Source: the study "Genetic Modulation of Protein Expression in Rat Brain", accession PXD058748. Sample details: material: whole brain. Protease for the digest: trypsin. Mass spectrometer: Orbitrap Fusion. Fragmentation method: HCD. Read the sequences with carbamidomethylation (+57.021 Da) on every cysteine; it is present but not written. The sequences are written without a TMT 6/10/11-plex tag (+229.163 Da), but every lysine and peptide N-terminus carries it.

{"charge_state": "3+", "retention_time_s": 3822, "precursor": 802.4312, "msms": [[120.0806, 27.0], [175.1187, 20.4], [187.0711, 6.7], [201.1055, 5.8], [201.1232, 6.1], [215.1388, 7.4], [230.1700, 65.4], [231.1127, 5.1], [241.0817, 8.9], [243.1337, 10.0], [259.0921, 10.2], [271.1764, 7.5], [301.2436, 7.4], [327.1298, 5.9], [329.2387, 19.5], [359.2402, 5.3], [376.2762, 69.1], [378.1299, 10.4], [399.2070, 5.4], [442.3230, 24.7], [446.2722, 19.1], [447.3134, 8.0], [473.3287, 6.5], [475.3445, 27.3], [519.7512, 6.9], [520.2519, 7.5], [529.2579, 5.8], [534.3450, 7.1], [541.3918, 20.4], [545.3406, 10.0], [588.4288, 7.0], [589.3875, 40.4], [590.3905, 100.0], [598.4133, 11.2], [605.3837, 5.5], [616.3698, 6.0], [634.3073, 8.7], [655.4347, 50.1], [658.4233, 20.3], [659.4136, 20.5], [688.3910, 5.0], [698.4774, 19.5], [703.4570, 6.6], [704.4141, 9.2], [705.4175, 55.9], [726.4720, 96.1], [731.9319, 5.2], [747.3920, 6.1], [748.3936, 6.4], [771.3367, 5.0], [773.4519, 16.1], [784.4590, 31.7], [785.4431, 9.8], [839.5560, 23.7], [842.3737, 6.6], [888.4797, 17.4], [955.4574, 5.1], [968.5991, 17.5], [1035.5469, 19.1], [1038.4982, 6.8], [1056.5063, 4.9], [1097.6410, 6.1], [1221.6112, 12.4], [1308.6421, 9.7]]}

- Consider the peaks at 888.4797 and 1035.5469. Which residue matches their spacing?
  Here the gap is 147.0672, a match for phenylalanine (F) with its residue mass of 147.0684.

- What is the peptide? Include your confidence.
  VLVGGALEESGEFDDLVSALR [almost certain]

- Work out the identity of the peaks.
  m/z 120.0806: imm F
m/z 175.1187: y1
m/z 187.0711: int. GE
m/z 215.1388: int. LE-CO
m/z 230.1700: whole tag
m/z 241.0817: int. EE-H2O
m/z 243.1337: int. LE
m/z 259.0921: int. EE
m/z 271.1764: y2-NH3
m/z 301.2436: a1
m/z 329.2387: b1
m/z 359.2402: y3
m/z 378.1299: int. FDD
m/z 442.3230: b2
m/z 446.2722: y4
m/z 541.3918: b3
m/z 545.3406: y5
m/z 598.4133: b4
m/z 655.4347: b5
m/z 658.4233: y6
m/z 698.4774: a6
m/z 726.4720: b6
m/z 773.4519: y7
m/z 839.5560: b7
m/z 888.4797: y8
m/z 968.5991: b8
m/z 1035.5469: y9
m/z 1097.6410: b9
m/z 1221.6112: y11
m/z 1308.6421: y12

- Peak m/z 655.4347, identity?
  That peak, m/z 655.4347, is b5: the first 5 residues (VLVGG), charge 1+.

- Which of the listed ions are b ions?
  b1, b2, b3, b4, b5, b6, b7, b8 and b9.